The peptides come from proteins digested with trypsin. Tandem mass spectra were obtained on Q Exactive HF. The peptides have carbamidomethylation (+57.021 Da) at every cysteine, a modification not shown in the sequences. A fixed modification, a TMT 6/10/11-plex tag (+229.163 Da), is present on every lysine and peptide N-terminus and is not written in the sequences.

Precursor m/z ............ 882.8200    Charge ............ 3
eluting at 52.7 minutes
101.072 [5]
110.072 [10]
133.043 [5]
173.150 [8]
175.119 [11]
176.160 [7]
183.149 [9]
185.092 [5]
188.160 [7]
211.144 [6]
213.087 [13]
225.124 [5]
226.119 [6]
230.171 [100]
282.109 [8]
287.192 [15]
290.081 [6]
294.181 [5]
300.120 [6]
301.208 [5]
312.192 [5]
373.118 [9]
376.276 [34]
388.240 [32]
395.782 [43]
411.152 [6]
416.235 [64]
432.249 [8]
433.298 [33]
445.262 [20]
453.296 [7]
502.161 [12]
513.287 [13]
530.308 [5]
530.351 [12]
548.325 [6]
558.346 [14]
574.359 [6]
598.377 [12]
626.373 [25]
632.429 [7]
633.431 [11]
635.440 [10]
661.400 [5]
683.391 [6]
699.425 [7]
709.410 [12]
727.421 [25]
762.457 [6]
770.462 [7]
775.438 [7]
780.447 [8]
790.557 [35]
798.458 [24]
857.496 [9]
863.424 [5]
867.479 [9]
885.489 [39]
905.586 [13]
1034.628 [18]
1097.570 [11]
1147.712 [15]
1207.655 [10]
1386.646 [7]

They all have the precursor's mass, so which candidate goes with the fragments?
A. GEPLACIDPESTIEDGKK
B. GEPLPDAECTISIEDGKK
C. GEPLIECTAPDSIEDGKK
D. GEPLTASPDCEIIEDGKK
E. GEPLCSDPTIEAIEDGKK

Option D. Series b and y, matched ions: 12 for A, 12 for B, 12 for C, 18 for D and 12 for E.

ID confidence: 0.98
Assignments: [(133.043, "immonium C(cam)"), (183.149, "PL-CO internal"), (185.092, "SP internal"), (211.144, "PL internal"), (213.087, "PD internal"), (230.171, "intact tag"), (282.109, "SPD-H2O internal"), (287.192, "b1"), (290.081, "CE internal"), (294.181, "PLT-H2O internal"), (300.120, "SPD internal"), (312.192, "PLT internal"), (373.118, "PDC internal"), (376.276, "y1"), (388.240, "a2"), (395.782, "y3^2"), (416.235, "b2"), (453.296, "y4^2"), (502.161, "PDCE internal"), (513.287, "b3"), (574.359, "y6^2"), (598.377, "a4"), (626.373, "b4"), (699.425, "a5"), (709.410, "b5-H2O"), (727.421, "b5"), (770.462, "a6"), (775.438, "y9^2"), (780.447, "b6-H2O"), (790.557, "y3"), (798.458, "b6"), (857.496, "a7"), (867.479, "b7-H2O"), (885.489, "b7"), (905.586, "y4"), (1034.628, "y5"), (1097.570, "b9"), (1147.712, "y6"), (1386.646, "b11")]